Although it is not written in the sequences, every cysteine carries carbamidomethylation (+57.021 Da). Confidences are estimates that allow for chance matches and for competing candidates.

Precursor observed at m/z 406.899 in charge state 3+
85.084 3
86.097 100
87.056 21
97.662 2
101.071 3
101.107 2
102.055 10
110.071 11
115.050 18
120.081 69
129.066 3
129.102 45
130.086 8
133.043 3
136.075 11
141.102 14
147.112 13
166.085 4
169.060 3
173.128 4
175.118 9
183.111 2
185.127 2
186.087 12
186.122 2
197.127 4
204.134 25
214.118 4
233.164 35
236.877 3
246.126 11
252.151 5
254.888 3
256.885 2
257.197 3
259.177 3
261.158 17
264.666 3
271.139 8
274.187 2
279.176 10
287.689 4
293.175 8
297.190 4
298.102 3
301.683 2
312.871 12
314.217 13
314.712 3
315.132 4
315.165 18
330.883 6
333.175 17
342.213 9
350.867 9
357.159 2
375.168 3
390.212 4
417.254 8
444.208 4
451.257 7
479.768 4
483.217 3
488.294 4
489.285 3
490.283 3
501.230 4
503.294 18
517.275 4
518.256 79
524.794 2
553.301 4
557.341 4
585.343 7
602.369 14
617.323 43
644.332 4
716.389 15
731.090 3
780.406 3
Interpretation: LFK(gg)VVGQEGK 99%
Modified residues: a diglycine remnant of ubiquitin on K3
Calculated mass: 1217.6768 Da
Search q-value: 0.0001
Residues whose order the peaks leave open: G6-Q7
Fragment ions: {"86.097": "imm L/I", "101.071": "imm Q", "101.107": "imm K", "102.055": "imm E", "120.081": "imm F", "129.102": "y1-H2O", "130.086": "y1-NH3", "147.112": "y1", "186.087": "internal GQ", "186.122": "y2-H2O", "204.134": "y2", "233.164": "a2", "252.151": "b3^2+", "261.158": "b2", "293.175": "b4-NH3^2+", "301.683": "b4^2+", "315.165": "y3-H2O", "333.175": "y3", "342.213": "b5-H2O^2+", "390.212": "internal FK(gg)", "444.208": "y4-NH3", "479.768": "y8^2+", "501.230": "y5-NH3", "503.294": "b3", "518.256": "y5", "553.301": "y9^2+", "585.343": "b4-NH3", "602.369": "b4", "617.323": "y6", "716.389": "y7"}

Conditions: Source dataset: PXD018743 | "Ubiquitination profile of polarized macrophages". The specimen is from Mus musculus. The sample: material: macrophages; treatment: interleukin-4; extract: K-ε-GG ubiquitin remnant peptide enrichment. Proteolysis was carried out with trypsin. How were the spectra acquired? On Q Exactive, using HCD.